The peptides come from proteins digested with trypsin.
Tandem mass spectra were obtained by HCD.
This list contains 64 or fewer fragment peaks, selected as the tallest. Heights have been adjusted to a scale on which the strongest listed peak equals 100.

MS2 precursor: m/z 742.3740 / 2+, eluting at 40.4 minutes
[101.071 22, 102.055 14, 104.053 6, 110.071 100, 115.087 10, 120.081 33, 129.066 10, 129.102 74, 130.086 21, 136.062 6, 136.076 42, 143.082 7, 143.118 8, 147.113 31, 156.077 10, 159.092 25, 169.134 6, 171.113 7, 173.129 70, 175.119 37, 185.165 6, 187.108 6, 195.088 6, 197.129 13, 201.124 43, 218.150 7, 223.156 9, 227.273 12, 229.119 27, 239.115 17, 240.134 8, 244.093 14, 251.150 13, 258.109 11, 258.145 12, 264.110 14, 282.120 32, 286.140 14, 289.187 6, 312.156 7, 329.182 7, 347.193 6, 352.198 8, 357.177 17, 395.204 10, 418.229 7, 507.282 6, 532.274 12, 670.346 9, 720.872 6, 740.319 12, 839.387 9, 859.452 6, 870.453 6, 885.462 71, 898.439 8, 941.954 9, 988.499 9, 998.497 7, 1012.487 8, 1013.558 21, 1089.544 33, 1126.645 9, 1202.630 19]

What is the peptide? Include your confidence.
[+43.0058]-THLTEDVINAAEK - good

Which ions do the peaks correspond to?
y1 = 147.113; y3 = 347.193; y4 = 418.229; y5 = 532.274; y8 = 859.452; y9 = 988.499; y10 = 1089.544; y11 = 1202.630; y12^2 = 670.346; b2 = 282.120; b3 = 395.204; b6 = 740.319; b7 = 839.387; y1-18 = 129.102; y1-17 = 130.086; y2-18 = 258.145; y3-18 = 329.182; b2-18 = 264.110; internal-HLT = 352.198; imm(E) = 102.055; imm(H) = 110.071

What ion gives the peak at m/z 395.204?
The peak at m/z 395.204 belongs to b3, i.e. the first 3 residues (THL), charge 1+.